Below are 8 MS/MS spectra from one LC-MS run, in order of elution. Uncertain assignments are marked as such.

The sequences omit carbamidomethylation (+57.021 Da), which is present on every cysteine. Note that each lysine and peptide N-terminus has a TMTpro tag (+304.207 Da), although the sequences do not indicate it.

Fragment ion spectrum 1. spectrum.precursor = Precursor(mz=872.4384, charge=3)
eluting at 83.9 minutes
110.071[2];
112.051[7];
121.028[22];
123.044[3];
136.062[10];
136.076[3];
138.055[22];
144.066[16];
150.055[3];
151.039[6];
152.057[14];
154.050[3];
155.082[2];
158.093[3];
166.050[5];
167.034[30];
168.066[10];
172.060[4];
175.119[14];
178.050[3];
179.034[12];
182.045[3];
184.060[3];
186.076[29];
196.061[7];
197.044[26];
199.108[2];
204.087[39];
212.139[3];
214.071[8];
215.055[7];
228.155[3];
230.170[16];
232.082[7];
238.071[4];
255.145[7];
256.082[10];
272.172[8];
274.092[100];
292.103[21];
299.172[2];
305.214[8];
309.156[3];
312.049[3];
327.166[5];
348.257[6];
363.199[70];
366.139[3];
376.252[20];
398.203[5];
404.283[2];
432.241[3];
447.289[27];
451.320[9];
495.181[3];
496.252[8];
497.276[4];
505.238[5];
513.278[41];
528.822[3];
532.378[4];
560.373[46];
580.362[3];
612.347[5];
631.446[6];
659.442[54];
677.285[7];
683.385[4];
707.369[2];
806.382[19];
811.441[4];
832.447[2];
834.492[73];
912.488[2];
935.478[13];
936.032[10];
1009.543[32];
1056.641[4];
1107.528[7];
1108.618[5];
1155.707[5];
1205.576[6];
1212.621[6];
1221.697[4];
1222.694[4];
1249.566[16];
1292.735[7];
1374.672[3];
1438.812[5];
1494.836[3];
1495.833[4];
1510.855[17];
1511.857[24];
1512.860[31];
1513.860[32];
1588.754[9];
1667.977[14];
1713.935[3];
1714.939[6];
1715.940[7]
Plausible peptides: {"AALVPTQAVPGSPR with O-linked sugar of composition HexNAc1Hex1NeuAc2 (+947.323 Da); the site is not settled": "probable"}
Ions assigned: ox HexNAc fragment 138.055 | ox HexNAc fragment 144.066 | PG internal 155.082 | y1-NH3 158.093 | ox HexNAc-2H2O 168.066 | y1 175.119 | ox HexNAc-H2O 186.076 | PT internal 199.108 | ox HexNAc 204.087 | y2-NH3 255.145 | y2 272.172 | ox NeuAc-H2O 274.092 | ox NeuAc 292.103 | QAV internal 299.172 | whole tag 305.214 | PTQ-H2O internal 309.156 | PTQ internal 327.166 | a1 348.257 | ox HexHexNAc 366.139 | b1 376.252 | PTQA internal 398.203 | b2 447.289 | y5-NH3 496.252 | PTQAV internal 497.276 | y5 513.278 | a3 532.378 | b3 560.373 | y6 612.347 | a4 631.446 | b4 659.442 | y7 683.385 | y8 811.441 | Y0 2+ 834.492 | y9 912.488 | Y1 2+ 936.032 | y10 1009.543 | b8 1056.641 | y11 1108.618 | b9 1155.707 | y12 1221.697 | y12 isotope 1222.694 | y13 1292.735 | Y0 1667.977

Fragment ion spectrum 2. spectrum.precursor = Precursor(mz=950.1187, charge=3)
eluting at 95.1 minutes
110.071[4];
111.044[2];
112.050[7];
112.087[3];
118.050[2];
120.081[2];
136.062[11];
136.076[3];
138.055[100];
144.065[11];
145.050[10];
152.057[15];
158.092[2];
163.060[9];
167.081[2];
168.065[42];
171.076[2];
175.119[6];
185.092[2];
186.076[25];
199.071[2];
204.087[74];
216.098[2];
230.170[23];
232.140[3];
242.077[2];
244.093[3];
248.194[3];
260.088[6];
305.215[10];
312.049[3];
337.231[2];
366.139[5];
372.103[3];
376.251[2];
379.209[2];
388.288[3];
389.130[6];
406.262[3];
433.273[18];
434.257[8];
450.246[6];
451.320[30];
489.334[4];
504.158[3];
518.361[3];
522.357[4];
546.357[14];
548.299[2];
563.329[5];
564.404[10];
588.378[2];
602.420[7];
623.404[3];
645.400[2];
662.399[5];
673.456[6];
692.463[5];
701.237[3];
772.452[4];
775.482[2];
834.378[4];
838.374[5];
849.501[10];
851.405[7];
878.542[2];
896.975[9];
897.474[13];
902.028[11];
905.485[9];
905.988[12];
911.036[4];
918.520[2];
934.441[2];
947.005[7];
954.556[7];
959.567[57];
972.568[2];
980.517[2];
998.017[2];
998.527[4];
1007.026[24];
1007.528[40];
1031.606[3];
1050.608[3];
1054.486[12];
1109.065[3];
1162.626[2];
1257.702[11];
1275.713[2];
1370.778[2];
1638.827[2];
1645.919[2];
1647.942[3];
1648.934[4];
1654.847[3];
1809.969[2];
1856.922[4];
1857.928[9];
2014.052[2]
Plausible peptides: {"ENTSDPSLVIAFGR, glycosylated (about 1038 Da of glycan, composition uncertain)": "probable"}
Ions assigned: imm. R-NH3 112.087 | imm. F 120.081 | ox HexNAc fragment 138.055 | ox HexNAc fragment 144.065 | y1-NH3 158.092 | PS-H2O internal 167.081 | ox HexNAc-2H2O 168.065 | y1 175.119 | PS internal 185.092 | ox HexNAc-H2O 186.076 | ox HexNAc 204.087 | NT internal 216.098 | y2 232.140 | whole tag 305.215 | ox HexHexNAc 366.139 | y3 379.209 | a1 406.262 | b1 434.257 | y4 450.246 | b2 548.299 | y5 563.329 | y6 662.399 | y7 775.482 | b5-NH3 834.378 | b5 851.405 | Y0 2+ 905.485 | Y0 2+ isotope 905.988 | y9 959.567 | Y1 2+ 1007.026 | Y1 2+ isotope 1007.528 | Y0 1809.969

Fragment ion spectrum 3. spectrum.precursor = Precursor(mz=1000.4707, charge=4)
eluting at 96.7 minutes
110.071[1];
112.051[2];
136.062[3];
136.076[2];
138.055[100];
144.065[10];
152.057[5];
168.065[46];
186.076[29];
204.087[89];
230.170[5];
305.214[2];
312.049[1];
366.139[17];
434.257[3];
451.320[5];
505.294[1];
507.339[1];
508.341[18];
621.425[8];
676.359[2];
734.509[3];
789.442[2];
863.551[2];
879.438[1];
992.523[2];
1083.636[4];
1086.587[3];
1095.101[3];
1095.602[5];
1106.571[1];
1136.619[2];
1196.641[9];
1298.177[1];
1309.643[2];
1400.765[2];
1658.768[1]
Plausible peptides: {"EAGNITTDGYEILGK plus an N-glycan near 1810 Da; its composition is open": "probable"}
Ions assigned: imm. Y 136.076 | ox HexNAc fragment 138.055 | ox HexNAc fragment 144.065 | ox HexNAc-2H2O 168.065 | ox HexNAc-H2O 186.076 | ox HexNAc 204.087 | whole tag 305.214 | ox HexHexNAc 366.139 | b1 434.257 | y1 451.320 | b2 505.294 | y2 508.341 | y3 621.425 | b4 676.359 | y4 734.509 | b5 789.442 | y5 863.551 | y7 1083.636 | Y0 2+ 1095.101 | Y0 2+ isotope 1095.602 | b8 1106.571 | Y1 2+ 1196.641 | Y2 2+ 1298.177 | y10 1400.765

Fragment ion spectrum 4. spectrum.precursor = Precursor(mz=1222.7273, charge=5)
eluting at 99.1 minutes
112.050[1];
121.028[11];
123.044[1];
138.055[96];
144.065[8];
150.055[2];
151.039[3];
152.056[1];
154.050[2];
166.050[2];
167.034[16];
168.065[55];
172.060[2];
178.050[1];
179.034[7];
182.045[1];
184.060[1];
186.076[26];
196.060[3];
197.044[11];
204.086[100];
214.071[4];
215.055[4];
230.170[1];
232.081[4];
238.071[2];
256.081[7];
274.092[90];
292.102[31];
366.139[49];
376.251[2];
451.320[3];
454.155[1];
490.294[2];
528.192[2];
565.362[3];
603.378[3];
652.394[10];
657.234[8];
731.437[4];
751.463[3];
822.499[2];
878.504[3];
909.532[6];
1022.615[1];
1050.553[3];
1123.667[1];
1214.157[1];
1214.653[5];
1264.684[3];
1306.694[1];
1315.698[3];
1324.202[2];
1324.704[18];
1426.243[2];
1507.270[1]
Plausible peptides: {"ANIQFGDNGTTISAVSNK, glycosylated (about 3664 Da of glycan, composition uncertain)": "probable"}
Ions assigned: ox HexNAc fragment 138.055 | ox HexNAc fragment 144.065 | ox HexNAc-2H2O 168.065 | ox HexNAc-H2O 186.076 | ox HexNAc 204.086 | ox NeuAc-H2O 274.092 | ox NeuAc 292.102 | ox HexHexNAc 366.139 | b1 376.251 | y1 451.320 | b2 490.294 | ox Hex2HexNAc 528.192 | y2 565.362 | b3 603.378 | y3 652.394 | ox HexHexNAcNeuAc 657.234 | b4 731.437 | y4 751.463 | y5 822.499 | b5 878.504 | y6 909.532 | y7 1022.615 | b7 1050.553 | y8 1123.667 | Y1 2+ 1324.704 | Y2 2+ 1426.243 | Y3 2+ 1507.270

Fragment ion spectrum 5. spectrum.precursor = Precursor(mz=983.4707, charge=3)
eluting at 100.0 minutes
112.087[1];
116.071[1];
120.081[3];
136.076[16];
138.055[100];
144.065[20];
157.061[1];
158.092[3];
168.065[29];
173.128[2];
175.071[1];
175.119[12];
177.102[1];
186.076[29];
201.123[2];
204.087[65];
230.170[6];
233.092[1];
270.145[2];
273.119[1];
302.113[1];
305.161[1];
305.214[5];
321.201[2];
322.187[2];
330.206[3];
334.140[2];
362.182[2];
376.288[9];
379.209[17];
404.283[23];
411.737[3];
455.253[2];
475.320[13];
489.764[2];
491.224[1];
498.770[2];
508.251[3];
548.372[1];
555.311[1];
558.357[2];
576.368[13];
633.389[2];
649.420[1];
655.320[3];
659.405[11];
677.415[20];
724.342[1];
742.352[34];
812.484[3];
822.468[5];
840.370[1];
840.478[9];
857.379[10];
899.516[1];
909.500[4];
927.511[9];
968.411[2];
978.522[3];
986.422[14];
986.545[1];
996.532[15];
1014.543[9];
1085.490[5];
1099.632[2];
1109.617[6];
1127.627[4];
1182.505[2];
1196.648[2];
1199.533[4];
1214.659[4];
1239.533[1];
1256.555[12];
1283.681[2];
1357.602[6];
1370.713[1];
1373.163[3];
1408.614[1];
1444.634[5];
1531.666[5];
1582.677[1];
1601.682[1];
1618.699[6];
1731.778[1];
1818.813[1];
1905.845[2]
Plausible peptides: {"VATTYSSLSSSTGNVEDSFEGFR and O-linked sugar of composition HexNAc1 (+203.079 Da), position not fixed by the fragments": "probable"}
Ions assigned: imm. R-NH3 112.087 | imm. F 120.081 | imm. Y 136.076 | ox HexNAc fragment 138.055 | ox HexNAc fragment 144.065 | SS-H2O internal 157.061 | y1-NH3 158.092 | ox HexNAc-2H2O 168.065 | SL-CO internal 173.128 | SS internal 175.071 | y1 175.119 | ox HexNAc-H2O 186.076 | SL internal 201.123 | ox HexNAc 204.087 | TGN internal 273.119 | y2-NH3 305.161 | whole tag 305.214 | y2 322.187 | FEG internal 334.140 | y3-NH3 362.182 | a1 376.288 | y3 379.209 | b1 404.283 | b2 475.320 | y4-NH3 491.224 | y4 508.251 | a3 548.372 | b3-H2O 558.357 | b3 576.368 | a4 649.420 | y5 655.320 | b4-H2O 659.405 | b4 677.415 | y6-H2O 724.342 | y6 742.352 | a5 812.484 | b5-H2O 822.468 | b5 840.478 | y7 857.379 | a6 899.516 | b6-H2O 909.500 | b6 927.511 | y8-H2O 968.411 | y8 986.422 | a7 986.545 | b7-H2O 996.532 | b7 1014.543 | y9 1085.490 | a8 1099.632 | b8-H2O 1109.617 | b8 1127.627 | y10-NH3 1182.505 | b9-H2O 1196.648 | y10 1199.533 | b9 1214.659 | y11-NH3 1239.533 | y11 1256.555 | b10-H2O 1283.681 | y12 1357.602 | b11-H2O 1370.713 | Y0 2+ 1373.163 | y13 1444.634 | y14 1531.666 | y15-NH3 1601.682 | y15 1618.699 | y16 1731.778 | y17 1818.813 | y18 1905.845

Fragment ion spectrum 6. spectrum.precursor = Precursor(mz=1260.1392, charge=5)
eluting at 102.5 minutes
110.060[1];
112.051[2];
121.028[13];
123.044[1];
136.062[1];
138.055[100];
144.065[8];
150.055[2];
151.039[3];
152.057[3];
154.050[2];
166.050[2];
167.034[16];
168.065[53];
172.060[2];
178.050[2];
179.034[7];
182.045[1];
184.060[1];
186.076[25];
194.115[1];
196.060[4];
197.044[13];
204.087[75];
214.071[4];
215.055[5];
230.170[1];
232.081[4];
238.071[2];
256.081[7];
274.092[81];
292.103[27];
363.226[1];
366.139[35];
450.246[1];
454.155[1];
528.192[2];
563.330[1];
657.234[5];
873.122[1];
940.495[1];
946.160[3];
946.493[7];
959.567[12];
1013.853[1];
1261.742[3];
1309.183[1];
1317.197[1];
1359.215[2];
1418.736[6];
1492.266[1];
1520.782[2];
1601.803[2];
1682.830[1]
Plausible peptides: unknown

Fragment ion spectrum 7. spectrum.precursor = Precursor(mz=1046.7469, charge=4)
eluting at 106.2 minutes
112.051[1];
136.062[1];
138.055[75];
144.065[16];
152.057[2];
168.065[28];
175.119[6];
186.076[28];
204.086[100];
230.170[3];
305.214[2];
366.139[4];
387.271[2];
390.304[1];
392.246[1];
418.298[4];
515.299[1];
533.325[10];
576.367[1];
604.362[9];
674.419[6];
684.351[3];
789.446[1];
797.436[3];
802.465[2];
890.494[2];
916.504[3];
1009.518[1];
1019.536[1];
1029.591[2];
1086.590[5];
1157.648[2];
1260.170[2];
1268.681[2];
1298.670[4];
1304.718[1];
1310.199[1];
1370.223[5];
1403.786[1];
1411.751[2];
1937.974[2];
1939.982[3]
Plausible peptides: {"LDAPTNLQFVNETDSTVLVR carrying about 1648 Da of N-glycan of unsettled composition": "probable"}
Ions assigned: ox HexNAc fragment 138.055 | ox HexNAc fragment 144.065 | ox HexNAc-2H2O 168.065 | y1 175.119 | ox HexNAc-H2O 186.076 | ox HexNAc 204.086 | whole tag 305.214 | ox HexHexNAc 366.139 | y3 387.271 | a1 390.304 | b1 418.298 | b2 533.325 | a3 576.367 | b3 604.362 | y6 674.419 | y7 789.446 | b5 802.465 | y8 890.494 | b6 916.504 | y9 1019.536 | b7 1029.591 | b8 1157.648 | Y0 2+ 1268.681 | b9 1304.718 | Y1 2+ 1370.223 | b10 1403.786

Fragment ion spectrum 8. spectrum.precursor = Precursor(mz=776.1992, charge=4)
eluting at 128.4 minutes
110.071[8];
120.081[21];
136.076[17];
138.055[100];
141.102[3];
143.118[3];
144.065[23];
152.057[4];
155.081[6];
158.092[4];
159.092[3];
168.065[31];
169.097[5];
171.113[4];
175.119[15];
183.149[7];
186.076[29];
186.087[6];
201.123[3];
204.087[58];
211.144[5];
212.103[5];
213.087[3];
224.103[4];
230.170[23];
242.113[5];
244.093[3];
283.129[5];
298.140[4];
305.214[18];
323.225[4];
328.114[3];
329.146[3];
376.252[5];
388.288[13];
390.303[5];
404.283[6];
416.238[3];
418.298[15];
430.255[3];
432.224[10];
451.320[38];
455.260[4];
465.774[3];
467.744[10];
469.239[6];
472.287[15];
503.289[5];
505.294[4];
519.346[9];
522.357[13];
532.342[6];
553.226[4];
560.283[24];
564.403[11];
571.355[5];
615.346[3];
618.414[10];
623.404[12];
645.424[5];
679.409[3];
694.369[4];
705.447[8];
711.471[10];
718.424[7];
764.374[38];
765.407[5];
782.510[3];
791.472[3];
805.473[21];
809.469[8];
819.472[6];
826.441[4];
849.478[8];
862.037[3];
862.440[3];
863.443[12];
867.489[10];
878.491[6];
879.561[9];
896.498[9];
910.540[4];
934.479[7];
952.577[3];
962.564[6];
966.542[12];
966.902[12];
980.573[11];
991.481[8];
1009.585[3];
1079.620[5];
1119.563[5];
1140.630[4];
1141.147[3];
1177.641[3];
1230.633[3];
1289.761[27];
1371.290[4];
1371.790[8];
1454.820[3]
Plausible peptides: {"LTVSAGGSEAKPLIFTFVPTVR plus O-linked sugar of composition HexNAc1 (+203.079 Da), site not determined": "probable"}
Ions assigned: imm. F 120.081 | ox HexNAc fragment 138.055 | ox HexNAc fragment 144.065 | y1-NH3 158.092 | ox HexNAc-2H2O 168.065 | y1 175.119 | PL-CO internal 183.149 | ox HexNAc-H2O 186.076 | AGG internal 186.087 | TV internal 201.123 | ox HexNAc 204.087 | PL internal 211.144 | whole tag 305.214 | a1 390.303 | b1 418.298 | y4-NH3 455.260 | y4 472.287 | b2 519.346 | y5 571.355 | b3 618.414 | b4 705.447 | y6 718.424 | b11 2+ 805.473 | y7 819.472 | b13 2+ 910.540 | y14-H2O 2+ 952.577 | y8 966.542 | Y0 3+ 966.902 | y9 1079.620 | y19 2+ 1141.147 | b10 1177.641 | y11 1289.761

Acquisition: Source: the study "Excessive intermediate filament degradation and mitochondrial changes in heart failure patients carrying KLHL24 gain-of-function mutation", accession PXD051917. Organism(s): Homo sapiens. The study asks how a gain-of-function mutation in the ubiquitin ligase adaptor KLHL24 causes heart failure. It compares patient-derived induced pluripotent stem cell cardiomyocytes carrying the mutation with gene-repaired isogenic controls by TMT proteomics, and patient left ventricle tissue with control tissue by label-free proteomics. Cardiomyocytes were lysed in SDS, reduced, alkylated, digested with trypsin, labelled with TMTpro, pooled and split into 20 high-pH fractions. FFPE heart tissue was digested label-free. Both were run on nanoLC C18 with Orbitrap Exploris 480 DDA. Peptides were produced with trypsin as the protease. Peptides were fragmented with HCD and the spectra were recorded on Orbitrap Exploris 480.